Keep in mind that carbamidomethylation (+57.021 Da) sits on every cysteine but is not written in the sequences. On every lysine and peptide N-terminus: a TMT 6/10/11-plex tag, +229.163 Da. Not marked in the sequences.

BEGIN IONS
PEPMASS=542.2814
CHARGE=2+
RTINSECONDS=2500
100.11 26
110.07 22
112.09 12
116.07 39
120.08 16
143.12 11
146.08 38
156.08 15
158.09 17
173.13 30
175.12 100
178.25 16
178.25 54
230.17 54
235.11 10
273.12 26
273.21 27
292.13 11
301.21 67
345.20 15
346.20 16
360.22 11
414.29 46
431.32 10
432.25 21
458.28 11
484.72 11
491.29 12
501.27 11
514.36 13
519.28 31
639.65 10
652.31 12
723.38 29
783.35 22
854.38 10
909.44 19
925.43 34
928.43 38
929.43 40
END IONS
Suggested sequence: AMSFGADR (near certain)
Modified residues: only the fixed ones
Source protein: Electron transfer flavoprotein small subunit (Dhaf_2776, B8FX81)
Residues: 73-80
Species: Desulfitobacterium hafniense
Neutral mass: 1082.548 Da
Order taken from the database: F4-G5, A6-D7
Annotated peaks:
- y1, 175.12
- b1, 301.21
- whole tag, 230.17
- b3, 519.28
- b5, 723.38
- a1, 273.21
- y2-17, 273.12
- y7, 783.35
- b2, 432.25
- b7, 909.44
- y1-17, 158.09
- Imm-F, 120.08
- Imm-R-17, 112.09
- a3, 491.29
- y6, 652.31
- int. SFG, 292.13
- b3-18, 501.27
- int. SF, 235.11

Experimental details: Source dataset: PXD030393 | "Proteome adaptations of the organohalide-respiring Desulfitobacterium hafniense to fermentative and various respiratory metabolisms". The sample analysed here came from Desulfitobacterium hafniense DCB-2. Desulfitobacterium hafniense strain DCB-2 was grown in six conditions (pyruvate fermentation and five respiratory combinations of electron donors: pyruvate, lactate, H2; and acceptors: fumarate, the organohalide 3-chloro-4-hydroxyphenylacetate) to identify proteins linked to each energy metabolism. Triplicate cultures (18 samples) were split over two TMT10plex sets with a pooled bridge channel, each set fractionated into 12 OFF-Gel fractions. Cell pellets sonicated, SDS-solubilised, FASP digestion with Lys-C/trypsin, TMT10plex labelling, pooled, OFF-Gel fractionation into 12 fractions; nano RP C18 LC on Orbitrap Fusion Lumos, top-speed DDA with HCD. Conditions of this sample: strain: DCB-2; material: cells; extract: OFF-Gel peptide fraction; fraction: 10. Enzymatic digestion was performed using trypsin. Fragmentation: HCD; instrument: Orbitrap Fusion Lumos.